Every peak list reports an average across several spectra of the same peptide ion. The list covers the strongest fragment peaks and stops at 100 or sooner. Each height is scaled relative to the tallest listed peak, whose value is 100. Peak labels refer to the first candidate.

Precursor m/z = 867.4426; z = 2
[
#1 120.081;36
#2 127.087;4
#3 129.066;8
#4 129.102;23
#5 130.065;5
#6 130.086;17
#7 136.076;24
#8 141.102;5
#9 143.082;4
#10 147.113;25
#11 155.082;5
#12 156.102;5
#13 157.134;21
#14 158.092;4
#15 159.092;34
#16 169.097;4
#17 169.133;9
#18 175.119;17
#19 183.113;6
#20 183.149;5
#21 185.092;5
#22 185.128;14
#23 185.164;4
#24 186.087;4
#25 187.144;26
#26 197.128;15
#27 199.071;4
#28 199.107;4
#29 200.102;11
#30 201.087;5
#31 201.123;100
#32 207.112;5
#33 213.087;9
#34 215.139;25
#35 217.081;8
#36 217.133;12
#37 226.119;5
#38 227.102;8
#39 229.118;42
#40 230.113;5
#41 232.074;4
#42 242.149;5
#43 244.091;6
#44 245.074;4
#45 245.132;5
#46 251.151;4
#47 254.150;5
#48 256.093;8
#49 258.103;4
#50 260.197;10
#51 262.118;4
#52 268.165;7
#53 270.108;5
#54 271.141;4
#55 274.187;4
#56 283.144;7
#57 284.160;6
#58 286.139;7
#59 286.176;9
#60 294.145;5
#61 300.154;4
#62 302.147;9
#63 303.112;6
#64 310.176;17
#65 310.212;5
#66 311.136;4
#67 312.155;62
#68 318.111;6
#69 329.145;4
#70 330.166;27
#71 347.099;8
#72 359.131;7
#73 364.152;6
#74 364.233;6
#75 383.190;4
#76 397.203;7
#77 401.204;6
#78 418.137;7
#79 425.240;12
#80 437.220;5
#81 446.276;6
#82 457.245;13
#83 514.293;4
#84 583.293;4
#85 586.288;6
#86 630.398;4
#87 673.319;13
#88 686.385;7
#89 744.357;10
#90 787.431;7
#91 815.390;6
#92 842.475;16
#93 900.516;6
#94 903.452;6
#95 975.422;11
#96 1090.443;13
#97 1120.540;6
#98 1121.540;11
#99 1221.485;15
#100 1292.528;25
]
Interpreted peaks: 159.092 = immonium W | 147.113 = y1 | 129.102 = y1-18 | 157.134 = a2 | 130.086 = y1-17 | 842.475 = y7 | 185.128 = b2 | 260.197 = y2 | 446.276 = y3 | 254.150 = b3-18 | 630.398 = y5
Assignment: AISSGDM[Oxidation]TLPDLAWLK (highly likely, 90%)
Mods: oxidation on M7 | Molecular formula: C77H124N18O25S | Calculated mass: 1732.8706 Da | Explained intensity: 16% | Cleavages seen: 6 of 15 | Order not shown by the fragments: A1-I2, S3-L9, P10-D11, L12-A13

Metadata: The sample was prepared from Escherichia coli. These are HCD spectra.